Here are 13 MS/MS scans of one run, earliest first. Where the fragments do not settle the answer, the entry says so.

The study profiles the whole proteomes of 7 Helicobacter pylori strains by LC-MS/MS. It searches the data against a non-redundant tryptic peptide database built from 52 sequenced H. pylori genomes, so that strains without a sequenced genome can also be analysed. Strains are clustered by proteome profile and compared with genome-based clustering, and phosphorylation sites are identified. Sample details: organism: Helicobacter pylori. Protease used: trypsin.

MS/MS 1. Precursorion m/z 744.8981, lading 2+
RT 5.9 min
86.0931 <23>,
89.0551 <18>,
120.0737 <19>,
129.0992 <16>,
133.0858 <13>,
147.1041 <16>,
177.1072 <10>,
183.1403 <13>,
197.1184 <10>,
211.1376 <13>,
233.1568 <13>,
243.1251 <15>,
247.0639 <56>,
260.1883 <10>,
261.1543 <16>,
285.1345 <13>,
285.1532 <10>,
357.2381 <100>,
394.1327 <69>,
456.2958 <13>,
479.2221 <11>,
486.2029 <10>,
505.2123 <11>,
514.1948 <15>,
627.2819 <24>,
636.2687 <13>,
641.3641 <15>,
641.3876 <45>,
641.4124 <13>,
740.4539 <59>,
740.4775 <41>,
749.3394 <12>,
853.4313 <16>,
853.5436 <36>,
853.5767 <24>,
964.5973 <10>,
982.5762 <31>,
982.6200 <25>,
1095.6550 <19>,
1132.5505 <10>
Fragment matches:
ion	m/z
y2 +LK	260.1883
y3 +P	357.2381
y6 +GQV	641.3876
y7 +V	740.4539
y8 +I	853.5436
y9 +E	982.5762
y10 +L	1095.6550
b3 +MDF	394.1327
b5 +LE	636.2687
b6 +I	749.3394
b10	1132.5505
y1-H2O	129.0992
int VGQ	285.1532
imm L/I	86.0931
Possible peptides:
- MDFLEIVGQVPLK - fairly confident
Molecular formula: C69H113N15O19S | Monoisotopic mass: 1487.8058 Da | Explained intensity: 50% | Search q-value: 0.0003 | From protein: UDP-N-acetylglucosamine 1-carboxyvinyltransferase (murA, P56189)

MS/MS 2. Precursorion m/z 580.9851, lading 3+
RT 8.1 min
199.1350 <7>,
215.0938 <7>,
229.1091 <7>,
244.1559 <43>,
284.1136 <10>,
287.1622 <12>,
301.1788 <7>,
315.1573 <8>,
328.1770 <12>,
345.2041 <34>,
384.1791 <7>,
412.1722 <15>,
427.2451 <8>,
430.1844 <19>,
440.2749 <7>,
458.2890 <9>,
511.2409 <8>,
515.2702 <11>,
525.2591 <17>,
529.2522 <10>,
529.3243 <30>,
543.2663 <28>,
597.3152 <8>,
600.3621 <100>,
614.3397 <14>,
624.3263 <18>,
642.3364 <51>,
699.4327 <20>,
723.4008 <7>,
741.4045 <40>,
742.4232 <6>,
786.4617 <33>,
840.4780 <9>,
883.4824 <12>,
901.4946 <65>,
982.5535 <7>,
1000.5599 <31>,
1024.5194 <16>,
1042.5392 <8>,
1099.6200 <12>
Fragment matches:
ion	m/z
y3 +TPK	345.2041
y4 +L	458.2890
y5 +A	529.3243
y6 +A	600.3621
y7 +V	699.4327
y8 +S	786.4617
y9 +D	901.4946
y10 +V	1000.5599
y11 +V	1099.6200
b4	315.1573
b5 +D	430.1844
b6 +L	543.2663
b7 +V	642.3364
b8 +V	741.4045
b9 +V	840.4780
b11 +DS	1042.5392
y3-NH3	328.1770
y4-H2O	440.2749
y9-H2O	883.4824
y10-H2O	982.5535
b5-H2O	412.1722
b6-H2O	525.2591
b7-H2O	624.3263
b8-H2O	723.4008
b11-H2O	1024.5194
a7	614.3397
Possible peptides:
- SGGIDLVVVDSVAALTPK - fairly confident
Molecular formula: C77H133N19O26 | Monoisotopic mass: 1739.9669 Da | Explained intensity: 81% | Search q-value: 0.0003 | From protein: Protein RecA (recA, P42445)

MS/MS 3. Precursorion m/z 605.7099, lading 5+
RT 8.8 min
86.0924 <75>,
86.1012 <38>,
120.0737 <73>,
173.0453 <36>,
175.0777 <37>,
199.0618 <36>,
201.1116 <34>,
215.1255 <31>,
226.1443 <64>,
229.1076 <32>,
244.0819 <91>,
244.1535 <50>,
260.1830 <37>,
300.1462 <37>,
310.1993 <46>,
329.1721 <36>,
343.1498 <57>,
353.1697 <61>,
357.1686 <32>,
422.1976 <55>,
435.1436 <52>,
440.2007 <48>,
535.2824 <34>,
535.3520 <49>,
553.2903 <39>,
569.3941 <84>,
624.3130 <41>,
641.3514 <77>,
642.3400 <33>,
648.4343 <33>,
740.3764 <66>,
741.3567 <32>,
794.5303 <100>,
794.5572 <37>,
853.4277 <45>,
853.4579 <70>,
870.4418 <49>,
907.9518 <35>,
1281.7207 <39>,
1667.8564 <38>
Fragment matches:
ion	m/z
y5	569.3941
y7 +PK	794.5572
y12	1281.7207
y12²⁺	641.3514
y16	1667.8564
y17²⁺ +F	907.9518
b6	642.3400
b8 +LD	870.4418
b5-H2O	553.2903
b8-NH3	853.4277
int PKPIV	535.3520
int PKPIVI	648.4343
Possible peptides:
- ELQSLALDINIFGDDVDEDGAPKPIVIK - fairly confident
Molecular formula: C135H218N32O46 | Monoisotopic mass: 3023.5703 Da | Explained intensity: 28% | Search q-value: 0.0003 | From protein: Bifunctional DNA-directed RNA polymerase subunit beta-beta' (rpoBC, O25806)

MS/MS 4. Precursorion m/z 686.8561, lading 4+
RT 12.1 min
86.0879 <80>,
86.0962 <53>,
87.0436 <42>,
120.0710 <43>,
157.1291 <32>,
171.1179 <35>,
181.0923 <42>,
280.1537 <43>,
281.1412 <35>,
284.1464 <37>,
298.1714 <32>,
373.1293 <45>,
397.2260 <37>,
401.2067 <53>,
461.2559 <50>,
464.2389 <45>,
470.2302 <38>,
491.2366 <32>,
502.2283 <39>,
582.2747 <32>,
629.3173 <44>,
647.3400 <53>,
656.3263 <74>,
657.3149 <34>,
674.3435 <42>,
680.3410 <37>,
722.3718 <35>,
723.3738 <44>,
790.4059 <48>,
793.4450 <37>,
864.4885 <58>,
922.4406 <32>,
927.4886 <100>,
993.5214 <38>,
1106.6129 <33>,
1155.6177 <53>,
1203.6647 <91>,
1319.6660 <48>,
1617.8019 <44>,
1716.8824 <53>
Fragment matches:
ion	m/z
y8	927.4886
y10 +EV	1155.6177
b6	674.3435
b6-NH3	657.3149
imm L/I	86.0962
Possible peptides:
- EFGLNLIATAPTVVYEVHLTDNSIK - tentative

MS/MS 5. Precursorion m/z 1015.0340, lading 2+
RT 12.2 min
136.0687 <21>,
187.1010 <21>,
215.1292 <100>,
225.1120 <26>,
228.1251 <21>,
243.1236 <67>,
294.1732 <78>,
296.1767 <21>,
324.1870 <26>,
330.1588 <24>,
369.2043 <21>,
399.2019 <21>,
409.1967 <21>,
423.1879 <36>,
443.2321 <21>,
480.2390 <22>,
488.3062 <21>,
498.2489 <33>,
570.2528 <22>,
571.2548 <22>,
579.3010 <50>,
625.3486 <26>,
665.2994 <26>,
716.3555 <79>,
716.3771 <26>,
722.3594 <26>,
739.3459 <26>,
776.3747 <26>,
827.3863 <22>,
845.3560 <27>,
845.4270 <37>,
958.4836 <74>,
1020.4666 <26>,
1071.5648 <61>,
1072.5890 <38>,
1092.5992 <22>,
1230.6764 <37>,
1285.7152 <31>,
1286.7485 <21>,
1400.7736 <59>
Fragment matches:
ion	m/z
y6	716.3771
y8 +LE	958.4836
y9 +L	1071.5648
y11 +TI	1285.7152
b8	845.4270
b3-H2O	324.1870
b5-H2O	498.2489
Possible peptides:
- EIVSSLDTILLEHGIDFK - fairly confident
Molecular formula: C92H149N21O30 | Monoisotopic mass: 2028.0779 Da | Explained intensity: 21% | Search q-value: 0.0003 | From protein: Uroporphyrinogen-III synthase (C2842_06355, A0AAC8N1Z3)

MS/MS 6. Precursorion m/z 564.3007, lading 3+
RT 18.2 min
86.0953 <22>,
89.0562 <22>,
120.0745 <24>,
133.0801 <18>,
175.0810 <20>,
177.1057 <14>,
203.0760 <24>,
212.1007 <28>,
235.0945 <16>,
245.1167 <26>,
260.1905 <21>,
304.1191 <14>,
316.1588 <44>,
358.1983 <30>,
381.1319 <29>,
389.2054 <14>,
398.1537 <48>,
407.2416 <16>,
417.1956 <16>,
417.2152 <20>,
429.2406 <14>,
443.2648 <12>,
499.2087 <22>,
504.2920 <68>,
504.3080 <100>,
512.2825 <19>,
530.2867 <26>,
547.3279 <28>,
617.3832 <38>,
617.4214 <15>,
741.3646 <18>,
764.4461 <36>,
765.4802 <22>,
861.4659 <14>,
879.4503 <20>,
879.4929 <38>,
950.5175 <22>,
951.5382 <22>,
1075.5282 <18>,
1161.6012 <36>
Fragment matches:
ion	m/z
y4	504.3080
y7 +DFL	879.4929
y8 +A	950.5175
b5-H2O	512.2825
imm L/I	86.0953
Possible peptides:
- MAIITPNADFLPFLK - tentative

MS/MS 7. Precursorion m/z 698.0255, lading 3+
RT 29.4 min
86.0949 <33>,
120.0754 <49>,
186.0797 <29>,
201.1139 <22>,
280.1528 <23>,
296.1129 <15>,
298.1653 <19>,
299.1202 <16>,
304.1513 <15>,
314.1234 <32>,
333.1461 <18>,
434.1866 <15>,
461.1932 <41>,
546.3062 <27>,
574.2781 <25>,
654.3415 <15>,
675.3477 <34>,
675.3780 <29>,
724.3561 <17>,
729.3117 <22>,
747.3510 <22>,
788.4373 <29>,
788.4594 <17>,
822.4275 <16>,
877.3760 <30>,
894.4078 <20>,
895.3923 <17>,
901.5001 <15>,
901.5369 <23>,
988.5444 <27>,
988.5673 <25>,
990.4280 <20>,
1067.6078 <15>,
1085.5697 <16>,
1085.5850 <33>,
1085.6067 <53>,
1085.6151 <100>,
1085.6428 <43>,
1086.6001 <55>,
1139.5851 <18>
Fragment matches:
ion	m/z
y6	675.3780
y7 +L	788.4594
y8 +L	901.5369
y9 +S	988.5673
y10 +P	1085.6151
b8	894.4078
y10-H2O	1067.6078
b7-H2O	729.3117
b8-NH3	877.3760
imm L/I	86.0949
Possible peptides:
- ANFTPSEFIPSLLENSVVK - fairly confident
Molecular formula: C96H150N22O30 | Monoisotopic mass: 2091.0888 Da | Explained intensity: 29% | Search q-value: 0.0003

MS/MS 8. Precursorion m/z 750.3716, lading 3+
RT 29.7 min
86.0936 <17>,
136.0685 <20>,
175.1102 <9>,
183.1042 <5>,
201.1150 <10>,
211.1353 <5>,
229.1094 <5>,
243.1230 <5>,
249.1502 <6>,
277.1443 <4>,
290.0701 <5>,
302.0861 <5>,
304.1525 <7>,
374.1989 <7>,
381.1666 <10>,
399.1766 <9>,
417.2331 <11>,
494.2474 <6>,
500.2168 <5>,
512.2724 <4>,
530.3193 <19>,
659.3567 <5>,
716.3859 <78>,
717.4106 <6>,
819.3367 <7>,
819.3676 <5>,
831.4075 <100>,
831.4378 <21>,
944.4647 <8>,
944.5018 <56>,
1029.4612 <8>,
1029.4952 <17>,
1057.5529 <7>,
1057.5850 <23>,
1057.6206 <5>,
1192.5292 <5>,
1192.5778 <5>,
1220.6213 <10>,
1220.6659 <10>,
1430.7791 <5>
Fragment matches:
ion	m/z
y4	530.3193
y6 +GE	716.3859
y7 +D	831.4075
y8 +I	944.5018
y9 +L	1057.5850
y10 +Y	1220.6659
y12 +PL	1430.7791
b7	819.3676
b9 +PL	1029.4952
b10 +Y	1192.5778
b5-H2O	512.2724
int LC[+57.0215]EP	500.2168
imm L/I	86.0936
Possible peptides:
- EVSTLC[+57.0215]EPLYLIDGELLER - fairly confident
Molecular formula: C99H161N23O34S | Monoisotopic mass: 2248.1297 Da | Explained intensity: 62% | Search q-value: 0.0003 | From protein: 4-hydroxythreonine-4-phosphate dehydrogenase (pdxA, A0A7K1NZT4)

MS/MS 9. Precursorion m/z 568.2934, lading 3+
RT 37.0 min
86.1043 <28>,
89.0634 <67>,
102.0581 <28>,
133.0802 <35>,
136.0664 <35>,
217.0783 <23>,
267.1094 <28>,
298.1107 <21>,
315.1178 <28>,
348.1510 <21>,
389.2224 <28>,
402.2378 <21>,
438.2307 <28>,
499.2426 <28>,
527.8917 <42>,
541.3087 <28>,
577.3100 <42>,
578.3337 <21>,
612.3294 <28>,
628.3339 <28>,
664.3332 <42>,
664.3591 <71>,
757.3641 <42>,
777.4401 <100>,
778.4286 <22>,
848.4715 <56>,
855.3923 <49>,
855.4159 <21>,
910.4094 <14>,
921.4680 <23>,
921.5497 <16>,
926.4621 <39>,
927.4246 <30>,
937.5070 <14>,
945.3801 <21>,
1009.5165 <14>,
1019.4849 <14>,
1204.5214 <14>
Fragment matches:
ion	m/z
y6	664.3591
y7 +I	777.4401
y7²⁺	389.2224
y8 +A	848.4715
b8	855.4159
b9 +A	926.4621
Possible peptides:
- NAIQAIDEAISSTLTR - tentative

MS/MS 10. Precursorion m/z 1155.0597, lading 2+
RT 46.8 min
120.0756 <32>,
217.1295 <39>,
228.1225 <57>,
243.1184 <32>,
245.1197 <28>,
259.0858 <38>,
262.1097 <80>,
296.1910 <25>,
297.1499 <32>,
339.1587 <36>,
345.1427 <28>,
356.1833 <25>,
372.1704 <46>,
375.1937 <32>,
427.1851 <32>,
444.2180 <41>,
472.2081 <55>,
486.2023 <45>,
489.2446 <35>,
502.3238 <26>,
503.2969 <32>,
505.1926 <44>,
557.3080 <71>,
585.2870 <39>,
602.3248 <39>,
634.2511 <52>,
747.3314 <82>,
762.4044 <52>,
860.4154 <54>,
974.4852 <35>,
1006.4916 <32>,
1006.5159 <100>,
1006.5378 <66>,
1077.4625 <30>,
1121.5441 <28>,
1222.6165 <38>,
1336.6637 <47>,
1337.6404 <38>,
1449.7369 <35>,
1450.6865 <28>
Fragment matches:
ion	m/z
y4	502.3238
y6 +ME	762.4044
y8 +PF	1006.5378
y9 +D	1121.5441
y10 +T	1222.6165
y11 +N	1336.6637
y12 +L	1449.7369
b5	489.2446
b6 +I	602.3248
b8 +EE	860.4154
int PFMEE	634.2511
Possible peptides:
- AGVFNIEELNTDPFMEELIK - fairly confident
Molecular formula: C104H161N23O34S | Monoisotopic mass: 2308.1297 Da | Explained intensity: 28% | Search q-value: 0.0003

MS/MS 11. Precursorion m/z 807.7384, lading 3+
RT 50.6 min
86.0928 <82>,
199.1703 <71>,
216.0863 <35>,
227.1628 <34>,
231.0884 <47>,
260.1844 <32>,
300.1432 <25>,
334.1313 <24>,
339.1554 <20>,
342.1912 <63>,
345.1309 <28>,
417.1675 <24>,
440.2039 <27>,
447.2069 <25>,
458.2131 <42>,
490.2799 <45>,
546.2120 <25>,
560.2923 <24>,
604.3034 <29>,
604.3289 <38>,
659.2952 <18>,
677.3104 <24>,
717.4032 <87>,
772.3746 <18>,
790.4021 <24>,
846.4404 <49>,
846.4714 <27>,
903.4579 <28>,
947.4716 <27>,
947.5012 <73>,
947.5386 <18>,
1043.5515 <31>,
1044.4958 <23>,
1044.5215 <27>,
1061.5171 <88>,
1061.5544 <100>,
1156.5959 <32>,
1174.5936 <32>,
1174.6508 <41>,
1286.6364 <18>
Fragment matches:
ion	m/z
y4	490.2799
y5 +N	604.3289
y6 +L	717.4032
y7 +E	846.4714
y8 +T	947.5012
y9 +N	1061.5544
y10 +L	1174.6508
b7	790.4021
y9-H2O	1043.5515
y9-NH3	1044.5215
y11-NH3	1286.6364
b7-H2O	772.3746
Possible peptides:
- ILDAFTELNTELNTELNTELK - fairly confident
Molecular formula: C106H173N25O39 | Monoisotopic mass: 2420.2323 Da | Explained intensity: 35% | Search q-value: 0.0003

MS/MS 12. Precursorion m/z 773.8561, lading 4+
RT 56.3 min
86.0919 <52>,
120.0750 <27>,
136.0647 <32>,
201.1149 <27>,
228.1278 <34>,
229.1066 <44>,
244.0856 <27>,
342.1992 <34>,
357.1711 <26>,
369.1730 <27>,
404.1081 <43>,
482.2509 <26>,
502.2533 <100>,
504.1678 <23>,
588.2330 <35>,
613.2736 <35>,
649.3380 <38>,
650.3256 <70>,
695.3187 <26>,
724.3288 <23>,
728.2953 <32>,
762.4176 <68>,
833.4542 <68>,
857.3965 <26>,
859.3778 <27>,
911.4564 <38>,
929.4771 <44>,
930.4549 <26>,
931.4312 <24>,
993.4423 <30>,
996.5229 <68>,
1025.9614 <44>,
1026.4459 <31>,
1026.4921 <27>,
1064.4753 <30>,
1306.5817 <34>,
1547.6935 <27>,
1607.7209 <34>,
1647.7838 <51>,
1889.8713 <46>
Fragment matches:
ion	m/z
y8	993.4423
y9 +A	1064.4753
y11 +NQ	1306.5817
y14 +VLE	1647.7838
y17²⁺ +C[+57.0215]DQ	1025.9614
b3 +LDL	342.1992
b9	929.4771
y6-NH3	724.3288
b9-H2O	911.4564
Possible peptides:
- LDLMSALNALC[+57.0215]DQVLENQAHDQQSHNK - fairly confident
Molecular formula: C127H206N40O46S2 | Monoisotopic mass: 3091.4451 Da | Explained intensity: 22% | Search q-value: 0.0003
Likely interfering peptide: MDEQELINEGYYAIFGAAGAR (3+, m/z 773.35): y7 649.3380, y8 762.4176, y9 833.4542, b7 859.3778, y10 996.5229

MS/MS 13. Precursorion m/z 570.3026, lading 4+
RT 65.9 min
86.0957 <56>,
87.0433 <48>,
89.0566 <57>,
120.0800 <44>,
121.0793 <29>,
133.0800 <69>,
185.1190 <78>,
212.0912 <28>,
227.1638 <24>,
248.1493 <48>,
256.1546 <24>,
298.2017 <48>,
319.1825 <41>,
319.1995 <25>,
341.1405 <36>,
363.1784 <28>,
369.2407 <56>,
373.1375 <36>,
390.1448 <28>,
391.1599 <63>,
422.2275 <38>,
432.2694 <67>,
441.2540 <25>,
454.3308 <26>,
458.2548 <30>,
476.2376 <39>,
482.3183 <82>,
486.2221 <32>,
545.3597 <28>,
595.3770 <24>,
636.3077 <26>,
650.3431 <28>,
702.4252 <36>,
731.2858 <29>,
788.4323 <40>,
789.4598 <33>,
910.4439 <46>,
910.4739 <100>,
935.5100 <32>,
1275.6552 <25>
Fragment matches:
ion	m/z
y3 +ATK	319.1995
y5 +II	545.3597
y8 +FEN	935.5100
y11 +PNE	1275.6552
imm L/I	86.0957
imm F	120.0800
Possible peptides:
- IALAILSSFSPNEFENIIATK - tentative